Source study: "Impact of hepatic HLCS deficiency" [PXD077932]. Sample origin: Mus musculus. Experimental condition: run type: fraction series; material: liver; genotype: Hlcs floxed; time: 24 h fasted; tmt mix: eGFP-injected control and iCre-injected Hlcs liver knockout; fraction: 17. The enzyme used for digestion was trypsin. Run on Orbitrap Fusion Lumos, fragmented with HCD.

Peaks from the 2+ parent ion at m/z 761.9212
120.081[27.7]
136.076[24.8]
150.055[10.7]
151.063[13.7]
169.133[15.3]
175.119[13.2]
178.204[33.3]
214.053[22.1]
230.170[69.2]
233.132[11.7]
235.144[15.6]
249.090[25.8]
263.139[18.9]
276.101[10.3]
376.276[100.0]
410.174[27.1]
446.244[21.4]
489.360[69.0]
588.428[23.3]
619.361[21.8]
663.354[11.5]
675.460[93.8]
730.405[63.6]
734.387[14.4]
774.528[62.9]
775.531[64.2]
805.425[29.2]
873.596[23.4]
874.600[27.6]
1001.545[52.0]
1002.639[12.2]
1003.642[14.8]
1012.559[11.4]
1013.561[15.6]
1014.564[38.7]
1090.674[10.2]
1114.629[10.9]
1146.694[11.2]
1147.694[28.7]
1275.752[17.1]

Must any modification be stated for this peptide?
Yes. Present: oxidation on M2 and a TMT 6/10/11-plex tag on K12.

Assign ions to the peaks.
230.170 [cleaved tag], 249.090 [b2], 376.276 [y1], 489.360 [y2], 588.428 [y3], 675.460 [y4], 774.528 [y5], 873.596 [y6], 1002.639 [y7], 1003.642 [y7+i], 1146.694 [y9]

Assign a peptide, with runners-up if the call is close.
TM[Oxidation]QGSEVVSVLK[TMT6plex]
Estimated probability: 99%

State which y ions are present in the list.
y1, y2, y3, y4, y5, y6, y7 and y9.

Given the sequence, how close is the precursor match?
+0.2 ppm, based on a calculated m/z of 761.9210.

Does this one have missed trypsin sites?
None.